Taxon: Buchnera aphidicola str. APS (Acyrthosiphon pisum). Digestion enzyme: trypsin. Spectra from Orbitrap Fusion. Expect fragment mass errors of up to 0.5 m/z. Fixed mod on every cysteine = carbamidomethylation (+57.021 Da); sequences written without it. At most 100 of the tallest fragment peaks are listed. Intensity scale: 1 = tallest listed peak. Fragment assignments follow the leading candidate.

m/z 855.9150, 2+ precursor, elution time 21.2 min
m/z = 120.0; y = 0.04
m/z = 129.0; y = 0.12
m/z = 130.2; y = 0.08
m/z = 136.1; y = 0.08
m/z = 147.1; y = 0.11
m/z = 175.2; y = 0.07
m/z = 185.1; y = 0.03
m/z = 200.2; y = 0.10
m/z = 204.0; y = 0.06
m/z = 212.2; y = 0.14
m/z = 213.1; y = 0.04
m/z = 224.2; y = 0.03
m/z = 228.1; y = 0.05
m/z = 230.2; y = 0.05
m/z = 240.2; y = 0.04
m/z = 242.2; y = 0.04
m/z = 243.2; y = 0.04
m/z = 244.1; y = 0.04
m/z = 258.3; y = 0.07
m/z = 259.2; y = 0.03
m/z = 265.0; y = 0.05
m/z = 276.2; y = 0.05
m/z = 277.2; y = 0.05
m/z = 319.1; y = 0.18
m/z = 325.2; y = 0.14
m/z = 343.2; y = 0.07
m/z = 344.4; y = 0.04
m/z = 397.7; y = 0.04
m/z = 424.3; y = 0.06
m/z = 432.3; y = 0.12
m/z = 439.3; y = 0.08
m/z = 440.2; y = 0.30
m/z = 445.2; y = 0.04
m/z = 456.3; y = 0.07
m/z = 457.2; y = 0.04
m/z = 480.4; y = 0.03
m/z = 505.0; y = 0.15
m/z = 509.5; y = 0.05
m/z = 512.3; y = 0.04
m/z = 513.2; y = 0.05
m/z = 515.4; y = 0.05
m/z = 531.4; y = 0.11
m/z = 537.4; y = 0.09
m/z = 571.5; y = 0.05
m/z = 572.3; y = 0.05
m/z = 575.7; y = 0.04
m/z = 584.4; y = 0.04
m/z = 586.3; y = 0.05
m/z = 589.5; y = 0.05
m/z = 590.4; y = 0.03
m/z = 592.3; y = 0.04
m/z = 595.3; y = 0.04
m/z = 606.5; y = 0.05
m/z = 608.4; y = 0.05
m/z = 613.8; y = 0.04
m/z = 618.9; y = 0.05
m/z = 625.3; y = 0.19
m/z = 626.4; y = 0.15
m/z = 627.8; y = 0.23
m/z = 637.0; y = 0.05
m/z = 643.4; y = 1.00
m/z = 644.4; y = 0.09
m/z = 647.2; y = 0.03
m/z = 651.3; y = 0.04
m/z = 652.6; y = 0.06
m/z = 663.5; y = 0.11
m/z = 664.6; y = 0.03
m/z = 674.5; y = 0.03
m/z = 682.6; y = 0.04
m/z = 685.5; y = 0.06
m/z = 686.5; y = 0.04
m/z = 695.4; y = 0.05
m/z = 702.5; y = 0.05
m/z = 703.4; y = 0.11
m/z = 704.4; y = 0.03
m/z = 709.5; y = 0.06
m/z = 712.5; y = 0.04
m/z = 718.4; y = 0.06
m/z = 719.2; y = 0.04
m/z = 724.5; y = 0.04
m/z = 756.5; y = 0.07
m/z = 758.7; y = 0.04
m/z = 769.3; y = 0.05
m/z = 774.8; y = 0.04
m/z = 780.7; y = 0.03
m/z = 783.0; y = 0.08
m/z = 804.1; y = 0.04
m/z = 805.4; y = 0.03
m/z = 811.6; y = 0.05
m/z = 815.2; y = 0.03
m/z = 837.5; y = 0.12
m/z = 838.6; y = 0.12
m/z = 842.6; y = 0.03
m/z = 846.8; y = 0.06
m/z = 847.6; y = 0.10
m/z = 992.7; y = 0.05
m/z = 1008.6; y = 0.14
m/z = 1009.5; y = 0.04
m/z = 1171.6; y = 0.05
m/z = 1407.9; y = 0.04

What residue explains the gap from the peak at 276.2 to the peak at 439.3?
That is a gap of 163.1, so it matches tyrosine (Y) (residue mass 163.1).

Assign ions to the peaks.
147.1 = y1 +K, 276.2 = y2 +E, 439.3 = y3 +Y, 703.4 = y5 +YT, 228.1 = b2 +NL, 531.4 = b4 +FR, 1008.6 = b9, 1171.6 = b10 +Y, 129.0 = y1-H2O, 258.3 = y2-H2O, 805.4 = b7-NH3, 200.2 = a2, 505.0 = b9 2+ or y8-H2O 2+, 120.0 = immonium F, 136.1 = immonium Y, 704.4 = y5 isotope

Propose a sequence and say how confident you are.
  NLFRPGHADYTYEK: confident

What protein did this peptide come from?
Chorismate synthase (aroC, P57198), residues 100 to 113.